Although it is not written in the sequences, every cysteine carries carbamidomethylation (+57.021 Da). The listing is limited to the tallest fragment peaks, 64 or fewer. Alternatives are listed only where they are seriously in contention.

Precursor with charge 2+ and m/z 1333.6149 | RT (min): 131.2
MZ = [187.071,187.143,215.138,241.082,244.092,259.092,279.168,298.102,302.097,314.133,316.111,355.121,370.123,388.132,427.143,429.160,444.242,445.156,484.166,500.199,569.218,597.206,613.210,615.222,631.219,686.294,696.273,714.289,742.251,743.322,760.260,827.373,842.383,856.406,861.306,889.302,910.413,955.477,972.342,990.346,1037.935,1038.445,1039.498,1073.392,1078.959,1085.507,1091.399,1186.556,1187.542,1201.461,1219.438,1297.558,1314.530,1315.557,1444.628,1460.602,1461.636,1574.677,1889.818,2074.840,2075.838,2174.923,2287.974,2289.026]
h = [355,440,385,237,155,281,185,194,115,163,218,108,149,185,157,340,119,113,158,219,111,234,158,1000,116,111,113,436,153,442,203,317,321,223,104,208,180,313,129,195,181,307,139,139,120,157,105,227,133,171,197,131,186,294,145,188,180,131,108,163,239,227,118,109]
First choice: GEGEEEEETTQLKPSEDADVITLF (confidence 90%)
PTMs: none
Molecular formula: C113H176N26O48
Error: +0.8 ppm
Bond coverage: 9 of 23
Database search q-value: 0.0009
Source protein: Translocon-associated protein subunit alpha (MEDL_60177, A0A8S3V1R7)
Peak labels: y2 = 279.17, b2 = 187.07, b3 = 244.09, b6 = 631.22, b7 = 760.26, b8 = 889.30, b9 = 990.35, b10 = 1091.40, b19 = 2074.84, b19++ = 1037.94, b4-H2O = 355.12, b5-H2O = 484.17, b6-H2O = 613.21, b7-H2O = 742.25, b9-H2O = 972.34, b10-H2O = 1073.39, b12-H2O = 1314.53, b20-NH3++ = 1078.96, a8 = 861.31, int EGE-H2O = 298.10, int DAD = 302.10, int PSE = 314.13, int EGE = 316.11, int EEE-H2O = 370.12, int EEE = 388.13, int PSED = 429.16, int TTQL = 444.24, int EGEE = 445.16, int PSEDA = 500.20, int PSEDAD = 615.22, b19++ 13C = 1038.45, b19 13C = 2075.84

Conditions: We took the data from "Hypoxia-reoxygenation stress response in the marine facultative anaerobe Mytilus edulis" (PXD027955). Source species: Mytilus edulis. Conditions of this sample: material: digestive gland mitochondria; extract: phosphoprotein enrichment; treatment: hypoxia-reoxygenation (10 min anoxia, 15 min reoxygenation). The protein sample was treated with trypsin for digestion. Measurements were performed with Q Exactive as the instrument.